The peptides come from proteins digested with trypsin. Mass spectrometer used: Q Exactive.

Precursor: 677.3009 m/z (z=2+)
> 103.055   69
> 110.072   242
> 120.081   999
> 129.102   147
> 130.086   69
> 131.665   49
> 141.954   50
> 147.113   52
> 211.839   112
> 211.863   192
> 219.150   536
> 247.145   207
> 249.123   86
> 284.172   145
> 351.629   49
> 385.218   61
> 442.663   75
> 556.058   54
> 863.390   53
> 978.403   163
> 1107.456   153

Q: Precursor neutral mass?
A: The value is 1352.587 Da, the product of (m/z − 1.00728) and 2.

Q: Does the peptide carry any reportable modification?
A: No.

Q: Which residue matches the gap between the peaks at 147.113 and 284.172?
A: The distance between the peaks is 137.059, which fits the residue mass of histidine (H), 137.059.

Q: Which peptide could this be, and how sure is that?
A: VFEDEGEYTHK, very strong

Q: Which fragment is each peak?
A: imm. F at 120.081; a(2) at 219.150; imm. H at 110.072; b(2) at 247.145; y(8) at 978.403; y(9) at 1107.456; y(1)-H2O at 129.102; y(2) at 284.172; y(1)-NH3 at 130.086; y(3) at 385.218; y(7) at 863.390; y(1) at 147.113

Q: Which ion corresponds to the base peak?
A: Identity of m/z 120.081: imm. F - the immonium ion of phenylalanine.

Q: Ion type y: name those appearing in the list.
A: y1, y2, y3, y7, y8 and y9.

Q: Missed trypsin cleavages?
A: None present.

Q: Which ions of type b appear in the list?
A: b2.